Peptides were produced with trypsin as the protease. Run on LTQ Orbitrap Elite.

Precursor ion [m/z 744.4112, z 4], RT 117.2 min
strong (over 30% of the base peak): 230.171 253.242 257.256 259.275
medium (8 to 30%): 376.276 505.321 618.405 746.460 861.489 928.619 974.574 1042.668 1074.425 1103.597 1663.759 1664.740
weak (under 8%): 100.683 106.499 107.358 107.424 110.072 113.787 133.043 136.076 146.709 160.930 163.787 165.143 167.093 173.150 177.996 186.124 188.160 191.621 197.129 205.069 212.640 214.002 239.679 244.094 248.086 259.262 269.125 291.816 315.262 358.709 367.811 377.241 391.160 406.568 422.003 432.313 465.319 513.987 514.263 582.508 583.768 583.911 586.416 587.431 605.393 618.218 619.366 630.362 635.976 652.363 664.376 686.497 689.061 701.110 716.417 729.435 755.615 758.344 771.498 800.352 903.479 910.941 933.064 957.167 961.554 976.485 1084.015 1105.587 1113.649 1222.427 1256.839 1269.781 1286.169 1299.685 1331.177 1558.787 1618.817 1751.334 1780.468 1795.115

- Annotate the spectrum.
  y1 376.276 | y2 505.321 | y3 618.405 | y4 746.460 | y5 861.489 | y6 974.574 | y8^2 630.362 | b1 587.431 | b2 686.497 | b4 928.619 | b5 1042.668 | y4-NH3 729.435 | y7-NH3 1113.649 | int(DERI) 514.263 | C(cam) immonium 133.043 | cleaved tag 230.171

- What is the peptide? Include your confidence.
    (tmt)-K(tmt)VLENLNC(cam)GNDERIDQLEK(tmt), 0.99

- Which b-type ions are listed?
  b1, b2, b4 and b5.

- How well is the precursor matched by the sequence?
  Expected m/z 744.4113; deviation -0.2 ppm.

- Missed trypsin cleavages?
  The missed-cleavage count is 2, with no cut after K1 and R13.